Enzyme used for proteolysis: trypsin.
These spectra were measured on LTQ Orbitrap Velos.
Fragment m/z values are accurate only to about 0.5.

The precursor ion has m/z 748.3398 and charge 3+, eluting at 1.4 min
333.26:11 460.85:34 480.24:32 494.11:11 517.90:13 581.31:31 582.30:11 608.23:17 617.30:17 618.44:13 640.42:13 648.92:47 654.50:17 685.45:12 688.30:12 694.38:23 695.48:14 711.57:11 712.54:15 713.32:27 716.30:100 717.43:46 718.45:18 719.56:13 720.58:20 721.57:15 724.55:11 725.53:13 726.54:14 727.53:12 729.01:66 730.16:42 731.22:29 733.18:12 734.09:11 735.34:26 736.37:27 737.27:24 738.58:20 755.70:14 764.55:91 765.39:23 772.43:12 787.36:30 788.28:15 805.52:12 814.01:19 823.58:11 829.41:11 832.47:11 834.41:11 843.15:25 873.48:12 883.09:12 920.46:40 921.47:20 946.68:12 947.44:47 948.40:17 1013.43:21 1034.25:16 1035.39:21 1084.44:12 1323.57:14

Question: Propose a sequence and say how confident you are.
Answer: {"VC(cam)DELVAC(cam)FDNPELTFSAR": 0.99}

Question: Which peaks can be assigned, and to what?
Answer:
y3: 333.26
y8^2: 460.85
y4: 480.24
y9^2: 517.90
y5: 581.31
y5 iso1: 582.30
b5: 617.30
y11^2: 648.92
a6: 688.30
y6: 694.38
y6 iso1: 695.48
b6: 716.30
b6 iso1: 717.43
y12^2: 729.01
y13^2: 764.55
b7: 787.36
b7 iso1: 788.28
y14^2: 814.01
b15-H2O^2: 873.48
y8: 920.46
y8 iso1: 921.47
b8: 947.44
b8 iso1: 948.40
b11: 1323.57

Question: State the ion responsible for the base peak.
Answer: The signal at m/z 716.30 is annotated b6: the first 6 residues (VCDELV), charge 1+.